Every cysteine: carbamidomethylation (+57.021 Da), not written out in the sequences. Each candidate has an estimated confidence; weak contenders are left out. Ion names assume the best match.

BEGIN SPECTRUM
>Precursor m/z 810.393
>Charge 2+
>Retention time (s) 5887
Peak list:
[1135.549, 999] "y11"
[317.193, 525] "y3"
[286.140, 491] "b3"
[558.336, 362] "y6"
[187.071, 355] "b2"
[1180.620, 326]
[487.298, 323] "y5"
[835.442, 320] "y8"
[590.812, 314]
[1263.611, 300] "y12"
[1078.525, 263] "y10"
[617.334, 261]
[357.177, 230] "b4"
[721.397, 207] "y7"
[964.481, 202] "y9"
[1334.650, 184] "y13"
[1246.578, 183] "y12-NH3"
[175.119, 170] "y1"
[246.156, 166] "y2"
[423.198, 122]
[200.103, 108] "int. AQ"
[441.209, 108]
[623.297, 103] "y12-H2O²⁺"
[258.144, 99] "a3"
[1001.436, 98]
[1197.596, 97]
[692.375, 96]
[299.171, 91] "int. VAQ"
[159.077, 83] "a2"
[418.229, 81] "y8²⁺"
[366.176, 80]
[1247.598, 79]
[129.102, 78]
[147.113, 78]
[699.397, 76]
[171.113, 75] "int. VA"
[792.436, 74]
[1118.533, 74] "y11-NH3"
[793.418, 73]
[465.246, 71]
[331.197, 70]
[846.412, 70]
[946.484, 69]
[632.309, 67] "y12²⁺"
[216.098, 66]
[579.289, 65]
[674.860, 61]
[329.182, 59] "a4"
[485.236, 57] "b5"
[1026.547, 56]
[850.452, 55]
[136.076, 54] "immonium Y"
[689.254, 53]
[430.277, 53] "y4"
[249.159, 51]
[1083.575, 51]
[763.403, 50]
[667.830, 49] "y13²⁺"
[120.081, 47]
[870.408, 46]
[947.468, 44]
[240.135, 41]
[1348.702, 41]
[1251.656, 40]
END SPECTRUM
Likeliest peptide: GEVAQGNENYAGIAAR, almost certain, 99%
Theoretical neutral mass: 1618.7699 Da
Taxon: Homo sapiens
Neutral mass: 1618.771 Da
Stretches of unproven order: G1-E2

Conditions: Sample source (organism): Homo sapiens. Sample details: material: peripheral blood mononuclear cell nuclear extract; treatment: none (nuclear proteome); extract: nuclear extract, FASP digest; method: label-free, SAX fractionation; fraction: SAX pH 11. Fragmentation = HCD.